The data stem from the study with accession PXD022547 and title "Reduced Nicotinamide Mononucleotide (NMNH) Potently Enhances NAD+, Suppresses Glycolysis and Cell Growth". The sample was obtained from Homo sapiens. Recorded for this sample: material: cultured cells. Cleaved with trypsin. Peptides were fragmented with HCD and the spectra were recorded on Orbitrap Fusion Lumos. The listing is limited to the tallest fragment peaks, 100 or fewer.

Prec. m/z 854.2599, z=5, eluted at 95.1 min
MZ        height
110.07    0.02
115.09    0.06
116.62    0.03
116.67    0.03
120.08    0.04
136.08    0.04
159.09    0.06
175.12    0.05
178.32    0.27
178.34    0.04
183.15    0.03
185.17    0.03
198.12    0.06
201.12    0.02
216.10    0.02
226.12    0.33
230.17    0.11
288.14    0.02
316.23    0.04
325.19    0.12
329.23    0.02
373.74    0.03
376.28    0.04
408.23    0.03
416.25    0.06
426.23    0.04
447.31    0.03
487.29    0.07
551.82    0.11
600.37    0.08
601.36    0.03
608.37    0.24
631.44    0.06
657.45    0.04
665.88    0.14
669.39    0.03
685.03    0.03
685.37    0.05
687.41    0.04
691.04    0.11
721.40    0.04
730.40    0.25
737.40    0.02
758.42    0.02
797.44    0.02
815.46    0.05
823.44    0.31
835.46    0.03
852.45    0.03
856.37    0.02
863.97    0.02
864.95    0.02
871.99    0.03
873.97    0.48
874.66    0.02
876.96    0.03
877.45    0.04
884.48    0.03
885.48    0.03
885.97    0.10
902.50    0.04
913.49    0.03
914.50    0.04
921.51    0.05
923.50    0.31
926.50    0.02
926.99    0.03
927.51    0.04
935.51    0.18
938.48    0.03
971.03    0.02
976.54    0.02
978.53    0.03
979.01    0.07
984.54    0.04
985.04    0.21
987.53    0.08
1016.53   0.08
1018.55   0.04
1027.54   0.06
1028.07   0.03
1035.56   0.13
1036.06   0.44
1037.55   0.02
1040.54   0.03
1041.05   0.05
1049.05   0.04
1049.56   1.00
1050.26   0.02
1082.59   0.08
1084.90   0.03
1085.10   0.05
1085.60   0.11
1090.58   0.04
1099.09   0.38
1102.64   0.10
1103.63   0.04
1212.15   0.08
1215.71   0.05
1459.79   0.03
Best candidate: (tmt)-WALSQSNPSALRETVVEVPQVTWEDIGGLEDVK(tmt)R
Match confidence: high, 99%
Alternatives: none found
Elemental formula: C184[13C]8H306N48[15N]2O59
Theoretical neutral mass: 4266.2690 Da
Backbone bonds with an ion: 24 of 33
Protein: Transitional endoplasmic reticulum ATPase (VCP, P55072)
Assignments: 175.12 is y1 | 631.44 is y3 | 316.23 is y3^2 | 373.74 is y4^2 | 1102.64 is y8 | 551.82 is y8^2 | 1215.71 is y9 | 608.37 is y9^2 | 665.88 is y10^2 | 1459.79 is y11 | 730.40 is y11^2 | 823.44 is y12^2 | 873.97 is y13^2 | 923.50 is y14^2 | 987.53 is y15^2 | 1036.06 is y16^2 | 691.04 is y16^3 | 1085.60 is y17^2 | 416.25 is b1 | 487.29 is b2 | 600.37 is b3 | 687.41 is b4 | 815.46 is b5 | 902.50 is b6 | 1016.53 is b7 | 835.46 is b13^2 | 885.97 is b14^2 | 935.51 is b15^2 | 985.04 is b16^2 | 1049.56 is b17^2 | 1099.09 is b18^2 | 721.40 is y11-H2O^2 | 864.95 is y13-H2O^2 | 914.50 is y14-H2O^2 | 978.53 is y15-H2O^2 | 979.01 is y15-NH3^2 | 1027.54 is y16-NH3^2 | 669.39 is b4-H2O | 884.48 is b6-H2O | 876.96 is b14-H2O^2 | 877.45 is b14-NH3^2 | 926.50 is b15-H2O^2 | 926.99 is b15-NH3^2 | 976.54 is b16-NH3^2 | 1040.54 is b17-H2O^2 | 1041.05 is b17-NH3^2 | 1090.58 is b18-NH3^2 | 198.12 is internal-PQ-CO | 201.12 is internal-LS | 216.10 is internal-SQ | 226.12 is internal-PQ | 288.14 is internal-TW | 325.19 is internal-VPQ | 426.23 is internal-PQVT | 159.09 is immonium W | 230.17 is intact tag | 885.48 is b6-H2O+i